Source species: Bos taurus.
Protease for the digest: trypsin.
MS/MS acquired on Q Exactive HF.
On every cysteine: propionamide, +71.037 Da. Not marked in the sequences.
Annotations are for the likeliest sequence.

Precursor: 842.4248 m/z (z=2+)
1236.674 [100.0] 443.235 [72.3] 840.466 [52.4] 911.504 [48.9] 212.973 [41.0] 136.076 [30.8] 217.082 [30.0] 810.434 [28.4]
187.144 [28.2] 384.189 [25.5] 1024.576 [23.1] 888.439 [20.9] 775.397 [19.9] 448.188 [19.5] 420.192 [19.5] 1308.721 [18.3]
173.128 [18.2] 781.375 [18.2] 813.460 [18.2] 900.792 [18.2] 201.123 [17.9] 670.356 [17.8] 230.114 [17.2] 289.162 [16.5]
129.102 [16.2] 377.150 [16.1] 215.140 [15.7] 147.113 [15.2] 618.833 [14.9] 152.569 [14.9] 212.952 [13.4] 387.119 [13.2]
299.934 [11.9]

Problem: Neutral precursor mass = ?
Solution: First m/z − 1.00728, then × 2: 1682.835 Da.

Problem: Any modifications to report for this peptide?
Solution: Yes, this peptide has oxidation on M4.

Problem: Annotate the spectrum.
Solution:
289.162  y3
443.235  y5
670.356  y7
840.466  y9
911.504  y10
1024.576  y11
1236.674  y13
618.833  y13++
230.114  b3
377.150  b4
448.188  b5
384.189  b5-CH4SO
420.192  a5

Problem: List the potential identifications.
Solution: ATGM[Oxidation]APDIAGLNLPGGGR (0.99)

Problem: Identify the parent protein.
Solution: Golgi brefeldin A resistant guanine nucleotide exchange factor 1 (GBF1, A0ABI0NXB0), residues 675 to 692.

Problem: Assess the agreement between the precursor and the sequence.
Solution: The error is -3.5 ppm, given a calculated m/z of 842.4278.